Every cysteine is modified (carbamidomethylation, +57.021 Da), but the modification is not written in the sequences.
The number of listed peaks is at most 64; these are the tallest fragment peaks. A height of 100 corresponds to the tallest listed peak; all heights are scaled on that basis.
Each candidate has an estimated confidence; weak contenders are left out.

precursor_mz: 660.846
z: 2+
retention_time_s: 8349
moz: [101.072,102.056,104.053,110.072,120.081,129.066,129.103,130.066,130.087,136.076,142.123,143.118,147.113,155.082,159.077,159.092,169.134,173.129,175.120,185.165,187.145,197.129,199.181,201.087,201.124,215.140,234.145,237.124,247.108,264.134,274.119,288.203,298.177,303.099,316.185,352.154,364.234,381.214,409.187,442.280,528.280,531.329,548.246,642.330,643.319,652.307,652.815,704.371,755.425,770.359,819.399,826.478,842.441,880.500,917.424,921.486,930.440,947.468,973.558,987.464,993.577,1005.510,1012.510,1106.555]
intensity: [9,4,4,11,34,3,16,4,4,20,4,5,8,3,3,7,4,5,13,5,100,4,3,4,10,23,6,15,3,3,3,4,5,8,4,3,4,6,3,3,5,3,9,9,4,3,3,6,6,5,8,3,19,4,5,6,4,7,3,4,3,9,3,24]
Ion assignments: 147.11: y1; 234.15: y2; 381.21: y3; 528.28: y4; 642.33: y5; 842.44: y7; 1005.51: y8; 1106.56: y9; 215.14: b2; 316.19: b3; 129.10: y1-18; 130.09: y1-17; 197.13: b2-18; 298.18: b3-18; 187.15: a2; 173.13: int SI-28; 201.12: int SI; 352.15: int TYS; 409.19: int NFF; 120.08: imm. F; 136.08: imm. Y
Potential peptides:
* TITYSINFFSK - 99%
Formula: C63H93N13O18; Explained intensity: 59%; Backbone bonds with an ion: 8 of 10; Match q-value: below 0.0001; Species: Homo sapiens; Order not fixed by the main ion series: T1-I2, S5-I6

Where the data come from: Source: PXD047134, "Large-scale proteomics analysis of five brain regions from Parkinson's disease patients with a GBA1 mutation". This one is from Homo sapiens. Recorded for this sample: material: brain tissue; clinical group: idiopathic Parkinson's disease. The peptides come from proteins digested with trypsin. Acquired on Q Exactive HF with HCD.